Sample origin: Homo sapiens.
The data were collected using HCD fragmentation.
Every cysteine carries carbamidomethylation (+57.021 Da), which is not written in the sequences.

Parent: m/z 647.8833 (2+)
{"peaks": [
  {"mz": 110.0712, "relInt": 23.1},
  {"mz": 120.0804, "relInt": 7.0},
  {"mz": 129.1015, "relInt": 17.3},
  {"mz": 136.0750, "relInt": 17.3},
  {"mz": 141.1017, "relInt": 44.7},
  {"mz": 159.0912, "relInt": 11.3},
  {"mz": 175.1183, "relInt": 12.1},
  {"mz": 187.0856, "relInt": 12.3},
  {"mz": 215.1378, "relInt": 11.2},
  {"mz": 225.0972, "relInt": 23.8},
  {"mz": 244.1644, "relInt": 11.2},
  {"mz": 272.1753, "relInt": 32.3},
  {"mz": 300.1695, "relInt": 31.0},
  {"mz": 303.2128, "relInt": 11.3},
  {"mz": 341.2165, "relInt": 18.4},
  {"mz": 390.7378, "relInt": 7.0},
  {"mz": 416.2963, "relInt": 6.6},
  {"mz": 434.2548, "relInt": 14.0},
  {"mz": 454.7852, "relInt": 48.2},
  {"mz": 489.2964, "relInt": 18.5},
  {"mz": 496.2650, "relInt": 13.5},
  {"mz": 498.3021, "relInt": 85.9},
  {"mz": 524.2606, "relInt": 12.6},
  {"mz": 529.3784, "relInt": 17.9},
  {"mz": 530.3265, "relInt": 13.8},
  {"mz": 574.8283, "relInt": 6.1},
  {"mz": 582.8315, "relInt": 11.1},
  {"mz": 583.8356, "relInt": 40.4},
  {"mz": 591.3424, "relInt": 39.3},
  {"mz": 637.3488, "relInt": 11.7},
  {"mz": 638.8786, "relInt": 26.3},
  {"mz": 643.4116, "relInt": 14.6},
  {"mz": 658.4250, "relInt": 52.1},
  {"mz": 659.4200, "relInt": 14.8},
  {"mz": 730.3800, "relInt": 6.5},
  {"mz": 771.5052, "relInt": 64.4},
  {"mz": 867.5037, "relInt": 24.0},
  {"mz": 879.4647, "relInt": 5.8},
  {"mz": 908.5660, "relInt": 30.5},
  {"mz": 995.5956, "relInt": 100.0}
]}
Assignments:
* 303.21 = y2 +RK
* 416.30 = y3 +L
* 529.38 = y4 +L
* 658.43 = y5 +E
* 771.51 = y6 +L
* 908.57 = y7 +H
* 454.79 = y7²⁺
* 995.60 = y8 +S
* 498.30 = y8²⁺
* 591.34 = y9²⁺ +W
* 300.17 = b2 +LW
* 524.26 = b4 +SH
* 637.35 = b5 +L
* 879.46 = b7 +EL
* 574.83 = b9²⁺ +LR
* 129.10 = y1-H2O
* 489.30 = y8-H2O²⁺
* 582.83 = y9-NH3²⁺
* 272.18 = a2
* 496.27 = a4
* 638.88 = precursor-H2O²⁺
* 225.10 = int SH
* 110.07 = imm. H
* 159.09 = imm. W
Sequence: LWSHLELLRK [99%]
Modifications: none
Chemical formula: C61H99N17O14
Calculated monoisotopic mass: 1293.7557 Da
Precursor error: -2.9 ppm
Intensity explained: 72%